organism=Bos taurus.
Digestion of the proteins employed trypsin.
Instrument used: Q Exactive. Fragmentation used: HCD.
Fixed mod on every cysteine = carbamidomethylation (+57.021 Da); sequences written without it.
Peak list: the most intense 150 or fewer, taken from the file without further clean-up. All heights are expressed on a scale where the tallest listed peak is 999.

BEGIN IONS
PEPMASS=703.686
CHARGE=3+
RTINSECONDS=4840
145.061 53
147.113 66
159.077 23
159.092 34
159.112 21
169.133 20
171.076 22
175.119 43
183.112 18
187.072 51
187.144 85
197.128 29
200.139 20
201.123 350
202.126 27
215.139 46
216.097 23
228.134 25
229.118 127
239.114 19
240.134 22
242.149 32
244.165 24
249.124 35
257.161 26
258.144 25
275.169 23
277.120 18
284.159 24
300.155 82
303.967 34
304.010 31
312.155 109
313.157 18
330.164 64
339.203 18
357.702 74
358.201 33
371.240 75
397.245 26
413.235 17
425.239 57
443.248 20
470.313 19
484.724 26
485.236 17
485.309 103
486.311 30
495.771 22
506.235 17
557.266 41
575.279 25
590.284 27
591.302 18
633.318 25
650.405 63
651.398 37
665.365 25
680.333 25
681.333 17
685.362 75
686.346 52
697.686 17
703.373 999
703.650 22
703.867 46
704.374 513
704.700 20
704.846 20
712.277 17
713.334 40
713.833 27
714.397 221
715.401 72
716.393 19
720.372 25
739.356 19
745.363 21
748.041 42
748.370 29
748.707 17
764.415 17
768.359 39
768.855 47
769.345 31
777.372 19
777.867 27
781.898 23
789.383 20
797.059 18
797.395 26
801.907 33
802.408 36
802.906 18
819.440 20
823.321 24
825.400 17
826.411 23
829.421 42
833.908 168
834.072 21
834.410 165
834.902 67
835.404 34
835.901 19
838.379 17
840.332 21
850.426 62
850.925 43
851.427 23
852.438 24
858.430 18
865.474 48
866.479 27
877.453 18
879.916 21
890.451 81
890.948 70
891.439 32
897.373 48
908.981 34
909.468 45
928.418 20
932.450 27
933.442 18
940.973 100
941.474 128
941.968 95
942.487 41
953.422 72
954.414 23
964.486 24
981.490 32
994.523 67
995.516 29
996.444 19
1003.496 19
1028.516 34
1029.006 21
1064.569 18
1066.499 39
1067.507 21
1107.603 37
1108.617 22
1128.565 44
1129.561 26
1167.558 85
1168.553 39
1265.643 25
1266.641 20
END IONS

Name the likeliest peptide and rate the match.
{"DLTILQCHGELDPM[Oxidation]VPVR": "99%"}

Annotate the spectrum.
175.119: y_1; 371.240: y_3; 470.313: y_4; 714.397: y_6; 357.702: y_6 2+; 829.421: y_7; 1128.565: y_10; 1265.643: y_11; 633.318: y_11 2+; 713.334: y_12 2+; 777.372: y_13 2+; 833.908: y_14 2+; 890.451: y_15 2+; 940.973: y_16 2+; 229.118: b_2; 330.164: b_3; 443.248: b_4; 981.490: b_8; 1167.558: b_10; 257.161: y_2-NH3; 1064.569: y_10-CH4SO; 681.333: y_12-CH4SO 2+; 745.363: y_13-CH4SO 2+; 768.359: y_13-H2O 2+; 768.855: y_13-NH3 2+; 801.907: y_14-CH4SO 2+; 825.400: y_14-NH3 2+; 932.450: y_16-NH3 2+; 312.155: b_3-H2O; 425.239: b_4-H2O; 826.411: b_7-H2O; 575.279: b_10-H2O 2+; 201.123: a_2; 697.686: precursor-H2O 3+; 169.133: internal-VP-CO; 187.144: internal-LT-CO; 197.128: internal-VP; 215.139: internal-LT; 242.149: internal-LQ; 202.126: a_2 iso1; 313.157: b_3-H2O iso1; 358.201: y_6 2+ iso1; 713.833: y_12 2+ iso1; 715.401: y_6 iso1; 777.867: y_13 2+ iso1; 802.408: y_14-CH4SO 2+ iso1; 802.906: y_14-CH4SO 2+ iso2; 834.410: y_14 2+ iso1; 890.948: y_15 2+ iso1; 941.474: y_16 2+ iso1; 941.968: y_16 2+ iso2; 1129.561: y_10 iso1; 1168.553: b_10 iso1; 1266.641: y_11 iso1
Another precursor seems to contribute: DALLETVNYLQK [z=2] - 147.113: y_1; 187.072: b_2; 275.169: y_2; 300.155: b_3; 665.365: y_5; 865.474: y_7; 994.523: y_8; 1107.603: y_9